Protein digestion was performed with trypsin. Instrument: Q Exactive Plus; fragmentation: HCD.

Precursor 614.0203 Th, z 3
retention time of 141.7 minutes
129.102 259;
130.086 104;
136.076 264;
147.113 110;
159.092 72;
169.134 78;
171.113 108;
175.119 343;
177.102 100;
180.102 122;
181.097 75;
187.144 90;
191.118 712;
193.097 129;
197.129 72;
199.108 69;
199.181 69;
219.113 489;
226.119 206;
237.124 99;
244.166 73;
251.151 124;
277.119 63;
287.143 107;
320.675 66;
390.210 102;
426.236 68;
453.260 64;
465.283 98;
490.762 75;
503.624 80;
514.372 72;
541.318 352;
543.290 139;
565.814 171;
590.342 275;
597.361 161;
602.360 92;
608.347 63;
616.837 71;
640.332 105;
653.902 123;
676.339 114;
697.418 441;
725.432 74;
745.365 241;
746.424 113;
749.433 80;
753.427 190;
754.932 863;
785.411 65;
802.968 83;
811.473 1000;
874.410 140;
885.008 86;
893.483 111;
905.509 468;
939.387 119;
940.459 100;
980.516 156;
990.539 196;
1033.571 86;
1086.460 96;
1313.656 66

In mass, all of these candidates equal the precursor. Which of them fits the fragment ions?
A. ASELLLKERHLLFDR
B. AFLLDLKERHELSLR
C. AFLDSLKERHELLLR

C; AFLDSLKERHELLLR.

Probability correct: 99%
Identified fragments:
175.119	y1
191.118	a2
219.113	b2
503.624	y12^3+
514.372	y4
541.318	y13^3+
590.342	y14^3+
597.361	y9^2+
608.347	precursor-NH3^3+
653.902	y10^2+
697.418	y11^2+
746.424	y12-NH3^2+
754.932	y12^2+
802.968	y13-NH3^2+
811.473	y13^2+
885.008	y14^2+